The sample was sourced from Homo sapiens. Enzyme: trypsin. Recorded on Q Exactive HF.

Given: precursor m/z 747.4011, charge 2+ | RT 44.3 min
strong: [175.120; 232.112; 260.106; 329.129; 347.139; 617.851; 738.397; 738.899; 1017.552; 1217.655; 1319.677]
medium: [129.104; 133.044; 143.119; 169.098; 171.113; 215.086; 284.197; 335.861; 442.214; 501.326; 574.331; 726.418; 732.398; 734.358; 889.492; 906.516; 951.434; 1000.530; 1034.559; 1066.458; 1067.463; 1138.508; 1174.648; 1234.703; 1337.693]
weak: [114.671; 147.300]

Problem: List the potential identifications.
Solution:
* C[Carbamidomethyl]VSIQYLEAVRR [99%]

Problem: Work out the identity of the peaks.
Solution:
133.044,a1
143.119,internal-AV-CO
171.113,internal-AV
175.120,y1
232.112,a2
260.106,b2
329.129,b3-H2O
347.139,b3
442.214,b4-H2O
501.326,y4
574.331,y9²⁺
617.851,y10²⁺
726.418,y6-NH3
738.397,p-H2O²⁺
738.899,p-H2O²⁺+i
889.492,y7-NH3
906.516,y7
1017.552,y8-NH3
1217.655,y10-NH3
1234.703,y10
1319.677,b11

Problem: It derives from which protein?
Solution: Aminoacylase-1 (ACY1, Q03154), residues 116 to 127.

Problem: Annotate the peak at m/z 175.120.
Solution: The peak at m/z 175.120 belongs to y1, i.e. the last residue (R), charge 1+.